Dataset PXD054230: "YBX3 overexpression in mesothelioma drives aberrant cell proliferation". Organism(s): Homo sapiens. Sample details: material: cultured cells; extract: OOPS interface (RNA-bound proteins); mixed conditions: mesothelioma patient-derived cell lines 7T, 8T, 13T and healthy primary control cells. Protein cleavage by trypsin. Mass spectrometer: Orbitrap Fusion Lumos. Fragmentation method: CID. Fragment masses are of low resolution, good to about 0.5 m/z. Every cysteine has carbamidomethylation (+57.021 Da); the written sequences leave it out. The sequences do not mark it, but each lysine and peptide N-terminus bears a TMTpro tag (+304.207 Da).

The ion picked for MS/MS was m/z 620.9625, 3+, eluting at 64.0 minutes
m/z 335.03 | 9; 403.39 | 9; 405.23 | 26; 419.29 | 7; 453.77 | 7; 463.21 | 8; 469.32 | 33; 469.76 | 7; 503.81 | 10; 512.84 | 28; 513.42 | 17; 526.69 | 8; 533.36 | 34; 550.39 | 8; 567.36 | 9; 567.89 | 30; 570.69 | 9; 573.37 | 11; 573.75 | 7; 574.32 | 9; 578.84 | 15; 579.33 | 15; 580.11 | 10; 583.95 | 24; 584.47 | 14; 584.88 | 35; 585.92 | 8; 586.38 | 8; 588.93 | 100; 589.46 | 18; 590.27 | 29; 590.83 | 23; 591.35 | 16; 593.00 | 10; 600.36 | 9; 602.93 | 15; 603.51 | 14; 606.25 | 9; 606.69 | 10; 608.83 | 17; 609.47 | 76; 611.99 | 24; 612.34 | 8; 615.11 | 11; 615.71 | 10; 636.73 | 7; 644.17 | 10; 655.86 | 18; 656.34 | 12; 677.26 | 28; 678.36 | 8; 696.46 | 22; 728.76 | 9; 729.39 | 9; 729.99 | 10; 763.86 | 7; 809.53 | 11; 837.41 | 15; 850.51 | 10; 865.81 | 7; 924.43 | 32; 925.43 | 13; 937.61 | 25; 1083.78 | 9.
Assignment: LMM[Oxidation]LQSCSGPTCR 55%; LM[Oxidation]MLQSCSGPTCR 45%
Source protein: N-acetylglucosamine-6-sulfatase (GNS, P15586); Protein positions: 507-519; Organism: Homo sapiens; Observed mass: 1859.866 Da
Fragment matches, assuming the first: {"453.77": "y8-H2O++", "469.32": "b5++", "512.84": "b6++", "526.69": "y9++", "533.36": "y4", "590.27": "y5", "593.00": "b7++", "615.11": "p-H2O+++", "655.86": "b9-H2O++", "696.46": "b3", "763.86": "b11++", "809.53": "b4", "837.41": "y7", "924.43": "y8", "925.43": "y8 iso1", "937.61": "b5"}